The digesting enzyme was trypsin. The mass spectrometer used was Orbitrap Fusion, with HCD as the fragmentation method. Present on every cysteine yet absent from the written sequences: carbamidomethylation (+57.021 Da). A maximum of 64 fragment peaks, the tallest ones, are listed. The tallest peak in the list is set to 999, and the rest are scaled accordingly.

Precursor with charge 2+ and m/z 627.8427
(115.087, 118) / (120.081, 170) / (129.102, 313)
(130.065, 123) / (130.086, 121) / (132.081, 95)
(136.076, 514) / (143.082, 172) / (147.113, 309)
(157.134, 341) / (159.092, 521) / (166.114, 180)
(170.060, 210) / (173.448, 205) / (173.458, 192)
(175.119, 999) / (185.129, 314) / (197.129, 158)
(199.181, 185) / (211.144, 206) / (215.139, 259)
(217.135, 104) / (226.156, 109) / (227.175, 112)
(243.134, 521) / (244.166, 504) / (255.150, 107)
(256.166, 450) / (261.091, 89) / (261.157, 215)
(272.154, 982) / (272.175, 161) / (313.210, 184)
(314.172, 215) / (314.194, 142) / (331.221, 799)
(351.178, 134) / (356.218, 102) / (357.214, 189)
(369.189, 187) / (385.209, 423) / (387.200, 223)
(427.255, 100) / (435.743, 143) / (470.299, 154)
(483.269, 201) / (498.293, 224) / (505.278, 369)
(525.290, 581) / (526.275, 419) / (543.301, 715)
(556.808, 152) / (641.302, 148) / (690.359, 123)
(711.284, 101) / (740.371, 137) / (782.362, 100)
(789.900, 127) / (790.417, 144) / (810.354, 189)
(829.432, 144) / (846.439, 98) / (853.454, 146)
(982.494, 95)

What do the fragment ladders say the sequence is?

Precursor neutral mass is 1253.671 Da (m/z 627.8427, charge state 2+).

y ladder, read from the C-terminal end, beginning with water plus a proton (19.018):
y1 175.119: +156.101 = R
y2 331.221: +156.102 = R
y4 543.301: +212.080 = a gap that fits D + P (order open)
The whole peptide (MH+) lies 711.38 above the last y ion, matching a gap of unknown composition

Reading from the N-terminal end, the b series starts at a proton (1.007):
b2 143.082: +142.075 = possibly A + A
b3 256.166: +113.084 = L/I
b4 385.209: +129.043 = E
b5 498.293: +113.084 = L/I

Across the two ladders, b 498.293 to the complement of y 543.301: 214.09 = a gap that fits D + V (order open)

So far the sequence reads {142.075}LEL{214.09}{212.080}RR, with masses in place of the unread parts. Mass does not tell L from I, so L stands for either.

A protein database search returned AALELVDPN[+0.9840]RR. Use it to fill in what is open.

142.075: AA, 142.074 by calculation
214.09: VD, 214.095 by calculation
212.080: PN[+0.9840], 212.080 by calculation
Total: 1253.673 Da calculated, 1253.671 Da from the precursor.

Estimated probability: 0.99
Marked peaks: a_2 = 115.087 | b_2 = 143.082 | y_1 = 175.119 | b_3 = 256.166 | y_2-H2O = 313.210 | internal-ALE = 314.172 | y_2-NH3 = 314.194 | y_2 = 331.221 | internal-LEL = 356.218 | a_4 = 357.214 | internal-PN[+0.9840]R = 369.189 | b_4 = 385.209 | internal-ALEL = 427.255 | y_7^2+ = 435.743 | a_5 = 470.299 | b_5 = 498.293 | y_4-H2O = 525.290 | y_4-NH3 = 526.275 | y_4 = 543.301 | y_9^2+ = 556.808 | y_5-NH3 = 641.302 | y_6-NH3 = 740.371 | y_7-NH3 = 853.454 | y_8-NH3 = 982.494